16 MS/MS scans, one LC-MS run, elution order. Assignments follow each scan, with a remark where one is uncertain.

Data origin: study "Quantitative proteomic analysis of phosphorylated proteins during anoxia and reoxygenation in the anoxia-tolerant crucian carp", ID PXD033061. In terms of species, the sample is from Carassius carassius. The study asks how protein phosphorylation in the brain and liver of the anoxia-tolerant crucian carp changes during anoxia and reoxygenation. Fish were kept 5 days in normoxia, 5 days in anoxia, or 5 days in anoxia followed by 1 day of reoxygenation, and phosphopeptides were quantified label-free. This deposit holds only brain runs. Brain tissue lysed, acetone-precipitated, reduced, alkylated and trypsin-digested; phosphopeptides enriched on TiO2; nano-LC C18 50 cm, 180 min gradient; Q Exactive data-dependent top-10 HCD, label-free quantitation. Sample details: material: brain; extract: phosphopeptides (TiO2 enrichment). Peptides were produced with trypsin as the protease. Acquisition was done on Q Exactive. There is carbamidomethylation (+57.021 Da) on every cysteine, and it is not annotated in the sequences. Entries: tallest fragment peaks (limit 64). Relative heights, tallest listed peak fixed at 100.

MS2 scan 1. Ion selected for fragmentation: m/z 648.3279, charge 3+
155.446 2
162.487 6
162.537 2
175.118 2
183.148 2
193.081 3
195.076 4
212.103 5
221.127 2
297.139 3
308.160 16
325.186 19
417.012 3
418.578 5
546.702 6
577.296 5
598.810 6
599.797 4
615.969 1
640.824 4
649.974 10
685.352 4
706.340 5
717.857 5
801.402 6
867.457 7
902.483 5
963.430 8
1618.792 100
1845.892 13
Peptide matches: {"NPLPSKETIEQEKQAGSS": 0.90}
Precursor error: -1.3 ppm
What each peak is:
155.446 2 none
162.487 6 none
162.537 2 none
175.118 2 none
183.148 2 none
193.081 3 y2
195.076 4 b2-NH3
212.103 5 b2
221.127 2 none
297.139 3 none
308.160 16 b3-NH3
325.186 19 b3
417.012 3 none
418.578 5 none
546.702 6 none
577.296 5 y6
598.810 6 none
599.797 4 none
615.969 1 none
640.824 4 none
649.974 10 none
685.352 4 none
706.340 5 y7
717.857 5 y13 2+
801.402 6 none
867.457 7 b8
902.483 5 none
963.430 8 y9
1618.792 100 y15
1845.892 13 none

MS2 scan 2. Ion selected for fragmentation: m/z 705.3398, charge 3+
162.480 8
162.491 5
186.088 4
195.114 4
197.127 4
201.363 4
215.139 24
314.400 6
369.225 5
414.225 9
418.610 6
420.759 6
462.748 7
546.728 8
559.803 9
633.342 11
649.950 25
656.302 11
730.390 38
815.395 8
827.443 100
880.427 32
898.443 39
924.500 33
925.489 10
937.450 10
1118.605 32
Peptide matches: {"EIGQGS[+79.9663]RSTPPPPPPPTYR": 0.35, "EIGQGSRS[+79.9663]TPPPPPPPTYR": 0.35, "EIGQGSRST[+79.9663]PPPPPPPTYR": 0.20}
Localization is not certain.
What each peak is for the leading candidate:
162.480 8 none
162.491 5 none
186.088 4 int. GQ
195.114 4 int. PP
197.127 4 none
201.363 4 none
215.139 24 a2
314.400 6 none
369.225 5 none
414.225 9 y7 2+
418.610 6 none
420.759 6 none
462.748 7 y8 2+
546.728 8 none
559.803 9 y10 2+
633.342 11 y5
649.950 25 none
656.302 11 none
730.390 38 y6
815.395 8 y14 2+
827.443 100 y7
880.427 32 none
898.443 39 b9-H3PO4
924.500 33 y8
925.489 10 none
937.450 10 none
1118.605 32 y10

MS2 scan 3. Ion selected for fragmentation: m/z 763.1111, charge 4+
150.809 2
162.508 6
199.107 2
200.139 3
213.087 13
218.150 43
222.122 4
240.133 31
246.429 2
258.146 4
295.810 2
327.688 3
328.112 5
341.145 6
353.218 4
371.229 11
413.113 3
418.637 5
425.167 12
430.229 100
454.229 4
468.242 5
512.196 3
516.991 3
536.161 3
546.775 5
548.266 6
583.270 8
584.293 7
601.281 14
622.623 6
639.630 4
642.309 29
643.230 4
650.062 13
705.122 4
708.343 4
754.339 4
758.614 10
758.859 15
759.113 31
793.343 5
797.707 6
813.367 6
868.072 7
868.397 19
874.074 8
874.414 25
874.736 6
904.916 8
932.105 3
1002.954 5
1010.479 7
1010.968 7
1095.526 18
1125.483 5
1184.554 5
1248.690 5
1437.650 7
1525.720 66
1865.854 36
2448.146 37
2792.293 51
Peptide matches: {"EKIDDPDDKKPEDWDKPENIPDPDAK": 0.90}
Precursor error: -1.5 ppm
What each peak is:
150.809 2 none
162.508 6 none
199.107 2 none
200.139 3 y2-H2O
213.087 13 int. DP
218.150 43 y2
222.122 4 none
240.133 31 b2-H2O
246.429 2 none
258.146 4 b2
295.810 2 none
327.688 3 none
328.112 5 int. DDP
341.145 6 int. PEN
353.218 4 b3-H2O
371.229 11 b3
413.113 3 none
418.637 5 none
425.167 12 int. PDPD
430.229 100 y4
454.229 4 int. PENI
468.242 5 b4-H2O
512.196 3 none
516.991 3 none
536.161 3 none
546.775 5 none
548.266 6 y10 2+
583.270 8 b5-H2O
584.293 7 none
601.281 14 b5
622.623 6 y16 3+
639.630 4 none
642.309 29 y6
643.230 4 none
650.062 13 none
705.122 4 none
708.343 4 none
754.339 4 none
758.614 10 parent-H2O 4+
758.859 15 parent-NH3 4+
759.113 31 parent-NH3 4+ iso1
793.343 5 none
797.707 6 none
813.367 6 b7
868.072 7 none
868.397 19 none
874.074 8 b22 3+
874.414 25 none
874.736 6 none
904.916 8 none
932.105 3 none
1002.954 5 none
1010.479 7 none
1010.968 7 none
1095.526 18 y10
1125.483 5 none
1184.554 5 none
1248.690 5 none
1437.650 7 none
1525.720 66 none
1865.854 36 y16
2448.146 37 none
2792.293 51 y24

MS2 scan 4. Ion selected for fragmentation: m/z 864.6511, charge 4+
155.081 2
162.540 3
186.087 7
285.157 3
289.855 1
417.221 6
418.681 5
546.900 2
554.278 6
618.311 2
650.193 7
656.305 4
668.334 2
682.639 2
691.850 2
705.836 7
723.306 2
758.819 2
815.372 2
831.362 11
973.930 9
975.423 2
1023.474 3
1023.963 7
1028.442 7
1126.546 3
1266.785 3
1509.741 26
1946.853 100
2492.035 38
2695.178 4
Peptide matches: {"GQVITHKDGEDMVVPGLYACGEAGCASVHGANR": 0.90}
Precursor error: -1.8 ppm
What each peak is:
155.081 2 int. PG
162.540 3 none
186.087 7 b2
285.157 3 b3
289.855 1 none
417.221 6 y4
418.681 5 none
546.900 2 none
554.278 6 y5
618.311 2 none
650.193 7 none
656.305 4 b12 2+
668.334 2 none
682.639 2 y20 3+
691.850 2 none
705.836 7 b13 2+
723.306 2 y14 2+
758.819 2 y15 2+
815.372 2 none
831.362 11 y16-H2O 2+
973.930 9 y19 2+
975.423 2 none
1023.474 3 y20 2+
1023.963 7 none
1028.442 7 none
1126.546 3 none
1266.785 3 none
1509.741 26 b14
1946.853 100 y19
2492.035 38 none
2695.178 4 none

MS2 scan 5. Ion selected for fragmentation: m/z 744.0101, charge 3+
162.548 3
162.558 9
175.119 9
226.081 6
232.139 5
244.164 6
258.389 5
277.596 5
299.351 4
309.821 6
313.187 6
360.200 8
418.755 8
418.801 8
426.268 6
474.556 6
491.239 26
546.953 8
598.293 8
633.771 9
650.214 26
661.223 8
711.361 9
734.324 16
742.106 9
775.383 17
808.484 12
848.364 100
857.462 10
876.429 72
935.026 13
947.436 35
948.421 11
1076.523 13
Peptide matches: {"LNNQQLEAENEVNNEMANR": 0.90}
Precursor error: +0.2 ppm
What each peak is:
162.548 3 none
162.558 9 none
175.119 9 y1
226.081 6 none
232.139 5 none
244.164 6 none
258.389 5 none
277.596 5 none
299.351 4 none
309.821 6 none
313.187 6 none
360.200 8 y3
418.755 8 none
418.801 8 none
426.268 6 none
474.556 6 none
491.239 26 y4
546.953 8 none
598.293 8 b5
633.771 9 none
650.214 26 none
661.223 8 none
711.361 9 none
734.324 16 y6
742.106 9 none
775.383 17 none
808.484 12 none
848.364 100 y7
857.462 10 none
876.429 72 none
935.026 13 none
947.436 35 y8
948.421 11 none
1076.523 13 none

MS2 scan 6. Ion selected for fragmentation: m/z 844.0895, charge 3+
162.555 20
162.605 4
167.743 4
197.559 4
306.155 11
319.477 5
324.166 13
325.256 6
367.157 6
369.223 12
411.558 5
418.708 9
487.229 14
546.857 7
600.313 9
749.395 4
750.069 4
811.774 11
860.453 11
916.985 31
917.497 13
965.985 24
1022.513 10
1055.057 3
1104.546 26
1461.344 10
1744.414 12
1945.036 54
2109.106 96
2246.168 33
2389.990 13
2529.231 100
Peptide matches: {"VSHYIINSISSNRQS[+79.9663]GPGLAPPR": 0.40, "VSHYIINS[+79.9663]ISSNRQSGPGLAPPR": 0.15, "VSHYIINSISS[+79.9663]NRQSGPGLAPPR": 0.15, "VSHYIINSIS[+79.9663]SNRQSGPGLAPPR": 0.15}
Localization is not certain.
What each peak is for the leading candidate:
162.555 20 none
162.605 4 none
167.743 4 none
197.559 4 none
306.155 11 b3-H2O
319.477 5 none
324.166 13 b3
325.256 6 none
367.157 6 none
369.223 12 y3
411.558 5 none
418.708 9 none
487.229 14 b4
546.857 7 none
600.313 9 b5
749.395 4 none
750.069 4 none
811.774 11 none
860.453 11 y17-H3PO4 2+
916.985 31 y18-H3PO4 2+
917.497 13 none
965.985 24 y18 2+
1022.513 10 y19 2+
1055.057 3 y20-H3PO4 2+
1104.546 26 none
1461.344 10 none
1744.414 12 none
1945.036 54 none
2109.106 96 y20-H3PO4
2246.168 33 y21-H3PO4
2389.990 13 none
2529.231 100 none

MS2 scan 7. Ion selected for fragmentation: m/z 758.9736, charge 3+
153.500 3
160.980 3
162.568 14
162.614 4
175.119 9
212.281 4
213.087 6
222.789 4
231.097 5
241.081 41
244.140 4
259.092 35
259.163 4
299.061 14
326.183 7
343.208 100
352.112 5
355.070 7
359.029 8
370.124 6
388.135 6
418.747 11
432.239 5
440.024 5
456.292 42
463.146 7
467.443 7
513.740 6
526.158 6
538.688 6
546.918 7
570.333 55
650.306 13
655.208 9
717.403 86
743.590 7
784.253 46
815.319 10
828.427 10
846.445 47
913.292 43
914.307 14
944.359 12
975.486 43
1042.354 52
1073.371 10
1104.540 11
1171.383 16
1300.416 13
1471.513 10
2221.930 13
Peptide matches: {"RSS[+79.9663]DEEEEEEEEFNLPAR": 0.80, "RS[+79.9663]SDEEEEEEEEFNLPAR": 0.20}
Localization is not certain.
What each peak is for the leading candidate:
153.500 3 none
160.980 3 none
162.568 14 none
162.614 4 none
175.119 9 y1
212.281 4 none
213.087 6 none
222.789 4 none
231.097 5 int. EE-CO
241.081 41 int. EE-H2O
244.140 4 b2
259.092 35 int. EE
259.163 4 none
299.061 14 none
326.183 7 y3-NH3
343.208 100 y3
352.112 5 none
355.070 7 none
359.029 8 none
370.124 6 int. EEE-H2O
388.135 6 int. EEE
418.747 11 none
432.239 5 none
440.024 5 none
456.292 42 y4
463.146 7 none
467.443 7 none
513.740 6 none
526.158 6 b4
538.688 6 none
546.918 7 none
570.333 55 y5
650.306 13 none
655.208 9 b5
717.403 86 y6
743.590 7 none
784.253 46 b6
815.319 10 b7-H3PO4
828.427 10 y7-H2O
846.445 47 y7
913.292 43 b7
914.307 14 none
944.359 12 b8-H3PO4
975.486 43 y8
1042.354 52 none
1073.371 10 none
1104.540 11 y9
1171.383 16 b9
1300.416 13 b10
1471.513 10 none
2221.930 13 none

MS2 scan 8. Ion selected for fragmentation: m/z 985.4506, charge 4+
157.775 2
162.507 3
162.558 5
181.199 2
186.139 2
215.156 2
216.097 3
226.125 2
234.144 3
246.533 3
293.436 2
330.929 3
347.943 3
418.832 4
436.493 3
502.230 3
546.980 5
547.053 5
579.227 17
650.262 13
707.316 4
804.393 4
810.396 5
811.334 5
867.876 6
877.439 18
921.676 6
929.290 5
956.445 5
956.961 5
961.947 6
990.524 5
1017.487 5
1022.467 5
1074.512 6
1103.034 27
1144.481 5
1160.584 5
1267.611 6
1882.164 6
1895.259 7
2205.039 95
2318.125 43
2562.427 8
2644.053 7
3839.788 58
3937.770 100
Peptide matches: {"GTS[+79.9663]PRPPEGGQDFSQLGDDDLKETGFHLTTANQGASK": 0.75, "GT[+79.9663]SPRPPEGGQDFSQLGDDDLKETGFHLTTANQGASK": 0.15}
Localization is not certain.
What each peak is for the leading candidate:
157.775 2 none
162.507 3 none
162.558 5 none
181.199 2 none
186.139 2 none
215.156 2 none
216.097 3 int. SQ
226.125 2 none
234.144 3 y2
246.533 3 none
293.436 2 none
330.929 3 none
347.943 3 none
418.832 4 none
436.493 3 none
502.230 3 none
546.980 5 none
547.053 5 none
579.227 17 b5
650.262 13 none
707.316 4 none
804.393 4 b8-H3PO4
810.396 5 none
811.334 5 b15 2+
867.876 6 b16 2+
877.439 18 y9
921.676 6 none
929.290 5 none
956.445 5 none
956.961 5 none
961.947 6 none
990.524 5 y10
1017.487 5 none
1022.467 5 none
1074.512 6 y20 2+
1103.034 27 none
1144.481 5 b11
1160.584 5 none
1267.611 6 none
1882.164 6 none
1895.259 7 none
2205.039 95 y21
2318.125 43 y22
2562.427 8 none
2644.053 7 none
3839.788 58 none
3937.770 100 none

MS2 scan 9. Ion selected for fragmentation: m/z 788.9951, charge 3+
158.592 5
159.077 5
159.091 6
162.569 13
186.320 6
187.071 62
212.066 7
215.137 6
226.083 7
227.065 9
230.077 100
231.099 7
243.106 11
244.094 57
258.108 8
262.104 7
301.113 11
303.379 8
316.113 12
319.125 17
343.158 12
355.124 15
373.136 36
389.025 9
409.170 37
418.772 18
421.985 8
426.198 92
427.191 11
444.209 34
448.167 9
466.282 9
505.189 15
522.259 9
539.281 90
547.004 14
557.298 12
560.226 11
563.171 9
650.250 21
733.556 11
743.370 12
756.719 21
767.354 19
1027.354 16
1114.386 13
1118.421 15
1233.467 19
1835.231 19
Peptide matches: {"DNLTLWTSENQGDEADAGEGEN": 0.90}
Precursor error: +0.4 ppm
What each peak is:
158.592 5 none
159.077 5 int. AD-CO
159.091 6 immonium W
162.569 13 none
186.320 6 none
187.071 62 int. AD
212.066 7 b2-H2O
215.137 6 int. LT
226.083 7 none
227.065 9 none
230.077 100 b2
231.099 7 none
243.106 11 int. NQ
244.094 57 y2-H2O
258.108 8 int. ADA
262.104 7 y2
301.113 11 y3-H2O
303.379 8 none
316.113 12 int. DEA
319.125 17 y3
343.158 12 b3
355.124 15 none
373.136 36 int. GDEA
389.025 9 none
409.170 37 none
418.772 18 none
421.985 8 none
426.198 92 b4-H2O
427.191 11 none
444.209 34 b4
448.167 9 y4
466.282 9 none
505.189 15 y5
522.259 9 none
539.281 90 b5-H2O
547.004 14 none
557.298 12 b5
560.226 11 none
563.171 9 none
650.250 21 none
733.556 11 none
743.370 12 b6
756.719 21 none
767.354 19 none
1027.354 16 none
1114.386 13 none
1118.421 15 none
1233.467 19 none
1835.231 19 none

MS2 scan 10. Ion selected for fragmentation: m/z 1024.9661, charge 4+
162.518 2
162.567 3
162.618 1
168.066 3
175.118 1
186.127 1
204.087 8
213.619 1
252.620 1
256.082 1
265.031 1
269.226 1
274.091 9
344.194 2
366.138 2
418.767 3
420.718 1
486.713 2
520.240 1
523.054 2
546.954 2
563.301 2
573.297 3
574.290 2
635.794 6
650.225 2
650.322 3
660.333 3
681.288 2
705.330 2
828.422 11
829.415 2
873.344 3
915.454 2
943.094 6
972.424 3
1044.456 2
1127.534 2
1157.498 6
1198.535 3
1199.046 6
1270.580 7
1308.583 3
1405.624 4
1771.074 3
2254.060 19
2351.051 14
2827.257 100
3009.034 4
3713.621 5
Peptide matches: {"RLS[+79.9663]DSSFVANLPNGYMMDLQRPSSSSSSSSPASPATER": 0.35, "RLSDS[+79.9663]SFVANLPNGYMMDLQRPSSSSSSSSPASPATER": 0.30, "RLSDSS[+79.9663]FVANLPNGYMMDLQRPSSSSSSSSPASPATER": 0.25}
Localization is not certain.
What each peak is for the leading candidate:
162.518 2 none
162.567 3 none
162.618 1 none
168.066 3 none
175.118 1 y1
186.127 1 none
204.087 8 none
213.619 1 none
252.620 1 none
256.082 1 none
265.031 1 none
269.226 1 none
274.091 9 none
344.194 2 none
366.138 2 none
418.767 3 none
420.718 1 none
486.713 2 b8 2+
520.240 1 none
523.054 2 none
546.954 2 none
563.301 2 none
573.297 3 y5
574.290 2 none
635.794 6 b11 2+
650.225 2 none
650.322 3 none
660.333 3 y6
681.288 2 none
705.330 2 none
828.422 11 y8
829.415 2 none
873.344 3 b7
915.454 2 y9
943.094 6 y27 3+
972.424 3 b8
1044.456 2 none
1127.534 2 none
1157.498 6 b10
1198.535 3 y23 2+
1199.046 6 y23 2+ iso1
1270.580 7 b11
1308.583 3 y25 2+
1405.624 4 y27-NH3 2+
1771.074 3 none
2254.060 19 none
2351.051 14 none
2827.257 100 y27
3009.034 4 none
3713.621 5 none

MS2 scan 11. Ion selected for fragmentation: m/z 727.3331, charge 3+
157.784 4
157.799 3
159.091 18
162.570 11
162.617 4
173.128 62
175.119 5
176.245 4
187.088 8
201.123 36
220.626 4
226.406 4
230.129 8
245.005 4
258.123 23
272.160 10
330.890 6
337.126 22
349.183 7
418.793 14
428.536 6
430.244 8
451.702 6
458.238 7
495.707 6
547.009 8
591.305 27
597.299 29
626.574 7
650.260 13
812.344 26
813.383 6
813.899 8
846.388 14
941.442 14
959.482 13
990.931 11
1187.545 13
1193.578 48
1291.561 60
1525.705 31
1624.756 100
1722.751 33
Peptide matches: {"TVAWVSNMPHLS[+79.9663]ADIESSR": 0.99}
Precursor error: +0.3 ppm
What each peak is:
157.784 4 none
157.799 3 none
159.091 18 immonium W
162.570 11 none
162.617 4 none
173.128 62 a2
175.119 5 y1
176.245 4 none
187.088 8 none
201.123 36 b2
220.626 4 none
226.406 4 none
230.129 8 int. AW-CO
245.005 4 none
258.123 23 int. AW
272.160 10 b3
330.890 6 none
337.126 22 none
349.183 7 y3
418.793 14 none
428.536 6 none
430.244 8 a4
451.702 6 none
458.238 7 b4
495.707 6 none
547.009 8 none
591.305 27 y5
597.299 29 y11-H3PO4 2+
626.574 7 none
650.260 13 none
812.344 26 y14 2+
813.383 6 none
813.899 8 none
846.388 14 y8-H3PO4
941.442 14 y17-H3PO4 2+
959.482 13 y9-H3PO4
990.931 11 none
1187.545 13 none
1193.578 48 none
1291.561 60 y11
1525.705 31 y14-H3PO4
1624.756 100 none
1722.751 33 y15

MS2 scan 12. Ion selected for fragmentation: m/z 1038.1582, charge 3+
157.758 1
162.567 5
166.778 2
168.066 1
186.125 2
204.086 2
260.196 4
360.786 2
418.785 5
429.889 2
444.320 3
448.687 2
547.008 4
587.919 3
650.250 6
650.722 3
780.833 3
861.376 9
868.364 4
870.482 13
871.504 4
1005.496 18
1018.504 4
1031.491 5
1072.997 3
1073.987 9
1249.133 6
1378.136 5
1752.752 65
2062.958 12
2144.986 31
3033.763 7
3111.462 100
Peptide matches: {"RDVNNFDQDFTREDPVLT[+79.9663]PVDDAIIK": 0.60}
What each peak is:
157.758 1 none
162.567 5 none
166.778 2 none
168.066 1 none
186.125 2 none
204.086 2 none
260.196 4 y2
360.786 2 none
418.785 5 none
429.889 2 none
444.320 3 y4
448.687 2 none
547.008 4 none
587.919 3 none
650.250 6 none
650.722 3 none
780.833 3 none
861.376 9 b7
868.364 4 b14-NH3 2+
870.482 13 y8
871.504 4 none
1005.496 18 parent-H3PO4 3+
1018.504 4 none
1031.491 5 b17 2+
1072.997 3 b18-H3PO4 2+
1073.987 9 none
1249.133 6 none
1378.136 5 b24-H3PO4 2+
1752.752 65 b14
2062.958 12 none
2144.986 31 b18-H3PO4
3033.763 7 none
3111.462 100 none

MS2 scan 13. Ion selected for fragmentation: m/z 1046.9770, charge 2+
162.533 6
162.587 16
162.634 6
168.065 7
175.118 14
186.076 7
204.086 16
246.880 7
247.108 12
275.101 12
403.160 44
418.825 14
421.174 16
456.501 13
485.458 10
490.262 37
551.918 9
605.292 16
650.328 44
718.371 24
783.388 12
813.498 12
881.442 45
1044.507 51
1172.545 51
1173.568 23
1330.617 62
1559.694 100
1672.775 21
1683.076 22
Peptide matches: {"EYQLNDSAQYYLDSLDR": 0.99}
Precursor error: +0.4 ppm
What each peak is:
162.533 6 none
162.587 16 none
162.634 6 none
168.065 7 none
175.118 14 y1
186.076 7 none
204.086 16 none
246.880 7 none
247.108 12 none
275.101 12 b2-H2O
403.160 44 b3-H2O
418.825 14 none
421.174 16 b3
456.501 13 none
485.458 10 none
490.262 37 y4
551.918 9 none
605.292 16 y5
650.328 44 none
718.371 24 y6
783.388 12 none
813.498 12 none
881.442 45 y7
1044.507 51 y8
1172.545 51 y9
1173.568 23 none
1330.617 62 y11
1559.694 100 y13
1672.775 21 y14
1683.076 22 none

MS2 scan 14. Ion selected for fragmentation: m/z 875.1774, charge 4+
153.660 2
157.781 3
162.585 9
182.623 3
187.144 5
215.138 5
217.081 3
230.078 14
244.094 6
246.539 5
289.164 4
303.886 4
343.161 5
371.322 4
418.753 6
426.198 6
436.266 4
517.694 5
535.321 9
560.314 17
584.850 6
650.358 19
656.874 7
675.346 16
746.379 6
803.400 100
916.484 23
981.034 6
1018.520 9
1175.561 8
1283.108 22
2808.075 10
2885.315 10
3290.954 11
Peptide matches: {"KHGHLNIVGLVGSIDNDFCGTDMTIGADSALNR": 0.90}
Precursor error: -0.6 ppm
What each peak is:
153.660 2 none
157.781 3 none
162.585 9 none
182.623 3 none
187.144 5 int. TI-CO
215.138 5 int. TI
217.081 3 int. TD
230.078 14 int. DN
244.094 6 int. GAD
246.539 5 none
289.164 4 y2
303.886 4 none
343.161 5 int. IDN
371.322 4 none
418.753 6 none
426.198 6 none
436.266 4 none
517.694 5 none
535.321 9 b10 2+
560.314 17 y5
584.850 6 b11 2+
650.358 19 none
656.874 7 b13 2+
675.346 16 y6
746.379 6 y7
803.400 100 y8
916.484 23 y9
981.034 6 none
1018.520 9 none
1175.561 8 b22 2+
1283.108 22 b24-NH3 2+
2808.075 10 none
2885.315 10 none
3290.954 11 none

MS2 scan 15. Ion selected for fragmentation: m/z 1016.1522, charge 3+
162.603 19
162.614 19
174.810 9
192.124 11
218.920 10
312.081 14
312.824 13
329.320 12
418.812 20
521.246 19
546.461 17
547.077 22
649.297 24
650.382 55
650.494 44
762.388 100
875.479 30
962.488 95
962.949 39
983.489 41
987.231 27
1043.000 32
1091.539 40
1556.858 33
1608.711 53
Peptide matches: {"KRVSMILQS[+79.9663]PAFCDELESLIQDQMK": 0.80, "KRVS[+79.9663]MILQSPAFCDELESLIQDQMK": 0.10}
Localization is not certain.
What each peak is for the leading candidate:
162.603 19 none
162.614 19 none
174.810 9 none
192.124 11 none
218.920 10 none
312.081 14 none
312.824 13 none
329.320 12 none
418.812 20 none
521.246 19 y4
546.461 17 none
547.077 22 none
649.297 24 y5
650.382 55 none
650.494 44 none
762.388 100 y6
875.479 30 y7
962.488 95 y8
962.949 39 none
983.489 41 parent-H3PO4 3+
987.231 27 none
1043.000 32 b17 2+
1091.539 40 y9
1556.858 33 none
1608.711 53 y13

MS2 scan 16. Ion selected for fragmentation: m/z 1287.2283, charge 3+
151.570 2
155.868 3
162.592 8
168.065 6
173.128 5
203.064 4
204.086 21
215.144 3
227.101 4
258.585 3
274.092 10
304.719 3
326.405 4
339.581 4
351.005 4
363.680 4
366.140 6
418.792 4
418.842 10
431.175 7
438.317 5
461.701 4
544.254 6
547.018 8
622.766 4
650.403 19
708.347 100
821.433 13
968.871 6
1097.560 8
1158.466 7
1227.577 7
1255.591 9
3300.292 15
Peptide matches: {"SIDDLPEWNFDGSSTYQSEGSNSDMYLIPSAMFR": 0.60}
What each peak is:
151.570 2 none
155.868 3 none
162.592 8 none
168.065 6 none
173.128 5 a2
203.064 4 int. SD
204.086 21 none
215.144 3 none
227.101 4 int. PE
258.585 3 none
274.092 10 none
304.719 3 none
326.405 4 none
339.581 4 none
351.005 4 none
363.680 4 none
366.140 6 none
418.792 4 none
418.842 10 none
431.175 7 b4
438.317 5 none
461.701 4 none
544.254 6 b5
547.018 8 none
622.766 4 none
650.403 19 none
708.347 100 y6
821.433 13 y7
968.871 6 none
1097.560 8 y9
1158.466 7 none
1227.577 7 none
1255.591 9 none
3300.292 15 none